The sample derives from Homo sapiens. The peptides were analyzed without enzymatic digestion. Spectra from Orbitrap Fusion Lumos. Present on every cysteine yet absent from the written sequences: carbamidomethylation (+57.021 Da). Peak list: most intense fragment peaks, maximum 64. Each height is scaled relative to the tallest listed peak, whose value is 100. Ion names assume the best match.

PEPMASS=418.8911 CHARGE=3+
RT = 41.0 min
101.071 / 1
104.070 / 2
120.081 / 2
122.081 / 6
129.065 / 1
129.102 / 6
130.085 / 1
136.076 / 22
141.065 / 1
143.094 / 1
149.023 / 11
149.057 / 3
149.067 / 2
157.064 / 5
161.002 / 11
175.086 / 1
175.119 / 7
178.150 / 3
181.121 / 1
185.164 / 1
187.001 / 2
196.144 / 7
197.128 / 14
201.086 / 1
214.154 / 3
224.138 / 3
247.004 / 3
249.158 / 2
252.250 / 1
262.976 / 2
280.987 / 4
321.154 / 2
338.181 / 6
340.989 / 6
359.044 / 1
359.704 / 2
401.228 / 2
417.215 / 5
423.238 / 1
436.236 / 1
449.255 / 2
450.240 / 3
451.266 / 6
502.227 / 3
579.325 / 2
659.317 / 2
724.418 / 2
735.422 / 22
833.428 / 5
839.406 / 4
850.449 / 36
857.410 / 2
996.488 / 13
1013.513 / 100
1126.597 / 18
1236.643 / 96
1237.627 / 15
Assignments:
y1+ +R 175.119
y2+ +Y 338.181
y3+ +L 451.266
y4+ +Q 579.325
y5+ +R 735.422
y6+ +D 850.449
y7+ +Y 1013.513
y8+ +L 1126.597
y2-NH3+ 321.154
y5-NH3++ 359.704
y6-NH3+ 833.428
y6-NH3++ 417.215
y7-NH3+ 996.488
b2-H2O+ 224.138
b4-H2O+ 502.227
b5-NH3+ 659.317
b7-H2O++ 450.240
a1+ 101.071
a2+ 214.154
immonium Y 136.076
Assignment: QLYDRQLYR [high]
Modifications: none
Theoretical neutral mass: 1253.6517 Da
Bond coverage: 8 of 8
From protein: Tubulin-specific chaperone D (TBCD, Q9BTW9)
Order taken from the database: none